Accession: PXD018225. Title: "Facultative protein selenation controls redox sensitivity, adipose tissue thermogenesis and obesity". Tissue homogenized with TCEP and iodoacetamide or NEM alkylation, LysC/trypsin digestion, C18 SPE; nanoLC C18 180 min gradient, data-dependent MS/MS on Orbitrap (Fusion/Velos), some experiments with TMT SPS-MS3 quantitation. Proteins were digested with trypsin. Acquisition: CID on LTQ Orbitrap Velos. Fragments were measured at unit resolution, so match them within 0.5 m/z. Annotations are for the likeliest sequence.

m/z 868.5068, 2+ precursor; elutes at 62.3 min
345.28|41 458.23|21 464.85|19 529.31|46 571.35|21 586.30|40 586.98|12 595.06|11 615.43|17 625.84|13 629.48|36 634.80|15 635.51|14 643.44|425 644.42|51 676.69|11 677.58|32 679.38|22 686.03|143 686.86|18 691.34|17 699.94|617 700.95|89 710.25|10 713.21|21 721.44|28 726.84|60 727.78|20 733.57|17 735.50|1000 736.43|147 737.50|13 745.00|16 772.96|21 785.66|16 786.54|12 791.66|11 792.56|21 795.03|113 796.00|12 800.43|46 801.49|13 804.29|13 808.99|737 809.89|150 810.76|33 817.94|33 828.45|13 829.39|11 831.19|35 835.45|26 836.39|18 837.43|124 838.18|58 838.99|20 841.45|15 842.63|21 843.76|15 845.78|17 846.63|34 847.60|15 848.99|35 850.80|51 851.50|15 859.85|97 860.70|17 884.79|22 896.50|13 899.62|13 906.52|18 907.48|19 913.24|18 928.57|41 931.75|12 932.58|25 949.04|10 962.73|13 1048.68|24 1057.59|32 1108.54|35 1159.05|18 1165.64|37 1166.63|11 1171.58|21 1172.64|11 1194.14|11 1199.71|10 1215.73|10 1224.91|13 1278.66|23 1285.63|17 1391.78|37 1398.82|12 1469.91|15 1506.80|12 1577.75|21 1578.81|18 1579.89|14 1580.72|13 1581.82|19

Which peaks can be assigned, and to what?
y6 = 679.38; y8 +K(+229.16)E = 1165.64; y9 +L = 1278.66; y10 +I = 1391.78; b1 +(+229.16)-D = 345.28; b2 +I = 458.23; b3 +L = 571.35; b4 +K(+229.16) = 928.57; b5 +E = 1057.59; b6 +N = 1171.58; b7^2+ +N = 643.44; b8^2+ +I = 699.94; b9^2+ +A = 735.50; b10^2+ +F = 808.99; y8 iso1 = 1166.63; b6 iso1 = 1172.64

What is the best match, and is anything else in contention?
(+229.16)-DILK(+229.16)ENNIAFT [confident, 99%]

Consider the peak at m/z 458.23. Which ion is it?
The peak at m/z 458.23 is assigned to b2, which represents the first 2 residues (DI), charge 1+.